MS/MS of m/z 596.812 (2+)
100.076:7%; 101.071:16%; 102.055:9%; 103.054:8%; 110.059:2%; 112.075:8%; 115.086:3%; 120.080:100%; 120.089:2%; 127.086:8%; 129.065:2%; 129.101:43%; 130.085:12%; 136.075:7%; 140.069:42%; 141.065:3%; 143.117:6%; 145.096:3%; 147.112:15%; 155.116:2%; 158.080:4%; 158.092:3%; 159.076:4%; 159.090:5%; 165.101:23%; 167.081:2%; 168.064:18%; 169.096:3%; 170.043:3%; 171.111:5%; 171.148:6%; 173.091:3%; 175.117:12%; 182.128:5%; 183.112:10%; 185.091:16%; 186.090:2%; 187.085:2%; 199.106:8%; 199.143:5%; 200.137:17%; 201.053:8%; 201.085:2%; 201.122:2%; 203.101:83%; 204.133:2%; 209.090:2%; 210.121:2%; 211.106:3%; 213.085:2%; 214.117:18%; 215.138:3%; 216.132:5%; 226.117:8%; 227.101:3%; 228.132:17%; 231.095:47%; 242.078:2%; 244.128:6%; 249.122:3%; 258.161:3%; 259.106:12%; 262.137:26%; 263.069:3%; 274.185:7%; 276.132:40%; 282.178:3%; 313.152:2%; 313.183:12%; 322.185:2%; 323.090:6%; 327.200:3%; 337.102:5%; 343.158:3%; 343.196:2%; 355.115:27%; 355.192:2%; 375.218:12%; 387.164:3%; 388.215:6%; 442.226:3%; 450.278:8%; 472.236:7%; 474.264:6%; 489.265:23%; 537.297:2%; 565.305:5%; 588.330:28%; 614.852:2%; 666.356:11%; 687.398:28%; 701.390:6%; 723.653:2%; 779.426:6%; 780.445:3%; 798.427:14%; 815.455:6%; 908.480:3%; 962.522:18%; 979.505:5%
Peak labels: y1 +K at 147.112; y2 +D at 262.137; y3 +L at 375.218; y4 +N at 489.265; y5 +V at 588.330; y6 +V at 687.398; y7 +Q at 815.455; y8 +F at 962.522; b2 +TE at 231.095; y1-H2O at 129.101; y1-NH3 at 130.085; y2-H2O at 244.128; y4-NH3 at 472.236; y7-NH3 at 798.427; b2-H2O at 213.085; a2 at 203.101; internal VV-CO at 171.148; internal VV at 199.143; internal QV-CO at 200.137; internal VN at 214.117; internal QV at 228.132; internal FQ at 276.132; internal VVN at 313.183; internal QVV at 327.200; internal NLD at 343.158; internal VNLD at 442.226; internal FQVV at 474.264; Q immonium at 101.071; E immonium at 102.055; F immonium at 120.080
Interpretation: TEFQVVNLDK
Posterior probability: 99%
Modified residues: none
Elemental formula: C53H85N13O18
Monoisotopic mass: 1191.6136 Da
Share of listed intensity explained: 60%
Protein match: Large ribosomal subunit protein uL15 (rplO, P46787)
Location: 76-85
Neutral mass: 1191.609 Da

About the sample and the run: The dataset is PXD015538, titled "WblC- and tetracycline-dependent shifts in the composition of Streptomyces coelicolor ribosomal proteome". The analysed material came from Streptomyces coelicolor A3(2). The protease used was trypsin. Data were collected with HCD fragmentation on Q Exactive.